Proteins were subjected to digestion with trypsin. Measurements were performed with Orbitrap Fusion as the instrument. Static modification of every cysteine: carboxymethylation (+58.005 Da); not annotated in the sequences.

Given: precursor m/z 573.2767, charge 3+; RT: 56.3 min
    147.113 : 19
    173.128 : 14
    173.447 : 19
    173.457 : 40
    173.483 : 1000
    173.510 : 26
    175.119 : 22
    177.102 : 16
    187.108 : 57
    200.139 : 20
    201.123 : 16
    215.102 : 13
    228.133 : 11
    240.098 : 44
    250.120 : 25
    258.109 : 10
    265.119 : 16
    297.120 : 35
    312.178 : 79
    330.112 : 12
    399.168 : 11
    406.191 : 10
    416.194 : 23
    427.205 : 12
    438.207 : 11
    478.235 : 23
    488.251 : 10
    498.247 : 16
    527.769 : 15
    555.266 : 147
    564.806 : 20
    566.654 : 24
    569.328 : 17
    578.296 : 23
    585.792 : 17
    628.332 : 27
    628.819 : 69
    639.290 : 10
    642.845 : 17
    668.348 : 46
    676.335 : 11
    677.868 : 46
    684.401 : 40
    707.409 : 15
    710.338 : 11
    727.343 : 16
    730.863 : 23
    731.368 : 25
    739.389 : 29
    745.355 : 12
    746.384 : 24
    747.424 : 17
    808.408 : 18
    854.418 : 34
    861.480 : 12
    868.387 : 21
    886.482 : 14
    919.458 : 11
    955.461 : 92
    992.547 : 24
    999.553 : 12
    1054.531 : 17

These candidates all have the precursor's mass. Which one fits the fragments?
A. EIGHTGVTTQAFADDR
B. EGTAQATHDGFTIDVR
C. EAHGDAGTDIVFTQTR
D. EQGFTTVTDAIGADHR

D; EQGFTTVTDAIGADHR. The b and y ion matches total 1 for A, 1 for B, 1 for C and 16 for D.

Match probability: 0.99
Annotated peaks:
175.12,y1+
240.10,b2-H2O+
258.11,b2+
297.12,b3-H2O+
312.18,y2+
427.21,y3+
478.24,y9++
498.25,y4+
527.77,y10++
555.27,y5+
578.30,y11++
628.82,y12++
668.35,y6+
730.86,y14++
731.37,y14++ iso1
739.39,y7+
745.36,b7-H2O+
854.42,y8+
955.46,y9+
1054.53,y10+